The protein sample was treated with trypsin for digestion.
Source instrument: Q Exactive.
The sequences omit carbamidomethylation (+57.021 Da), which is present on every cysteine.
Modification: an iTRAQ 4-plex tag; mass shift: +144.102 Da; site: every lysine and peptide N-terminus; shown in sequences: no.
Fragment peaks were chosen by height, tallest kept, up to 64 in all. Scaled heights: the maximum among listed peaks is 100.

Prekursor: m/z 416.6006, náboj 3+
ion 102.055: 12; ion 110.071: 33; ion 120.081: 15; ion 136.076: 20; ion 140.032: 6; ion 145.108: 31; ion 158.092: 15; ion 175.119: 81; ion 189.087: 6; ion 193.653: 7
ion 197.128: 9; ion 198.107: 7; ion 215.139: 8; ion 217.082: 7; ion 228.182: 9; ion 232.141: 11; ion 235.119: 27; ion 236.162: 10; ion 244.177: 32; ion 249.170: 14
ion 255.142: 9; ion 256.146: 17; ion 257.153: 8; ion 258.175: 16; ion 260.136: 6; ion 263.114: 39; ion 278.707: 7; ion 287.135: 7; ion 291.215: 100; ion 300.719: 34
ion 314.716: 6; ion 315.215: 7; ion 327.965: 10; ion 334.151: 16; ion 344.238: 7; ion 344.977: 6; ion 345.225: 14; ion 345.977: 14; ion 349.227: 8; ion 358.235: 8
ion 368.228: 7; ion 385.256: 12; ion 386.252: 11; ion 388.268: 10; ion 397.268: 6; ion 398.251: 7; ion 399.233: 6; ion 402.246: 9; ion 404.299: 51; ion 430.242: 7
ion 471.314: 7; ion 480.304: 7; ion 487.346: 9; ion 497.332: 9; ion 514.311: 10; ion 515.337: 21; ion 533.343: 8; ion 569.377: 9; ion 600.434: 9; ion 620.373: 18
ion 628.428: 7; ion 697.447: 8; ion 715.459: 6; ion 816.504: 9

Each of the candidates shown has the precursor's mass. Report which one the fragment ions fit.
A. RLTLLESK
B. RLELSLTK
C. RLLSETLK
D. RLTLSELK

The answer is D. Matched b and y ions per candidate: 6 for A, 1 for B, 2 for C and 10 for D.

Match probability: 99%
Labelled peaks:
- imm. E, 102.055
- cleaved tag, 145.108
- b3-H2O++, 249.170
- b3++, 258.175
- y1, 291.215
- b4++, 314.716
- b5-H2O++, 349.227
- b5++, 358.235
- b2-NH3, 397.268
- y2, 404.299
- a3, 487.346
- b3-H2O, 497.332
- b3, 515.337
- y3, 533.343
- a4, 600.434
- y4, 620.373
- b4, 628.428
- b5-H2O, 697.447
- b5, 715.459
- y6-H2O, 816.504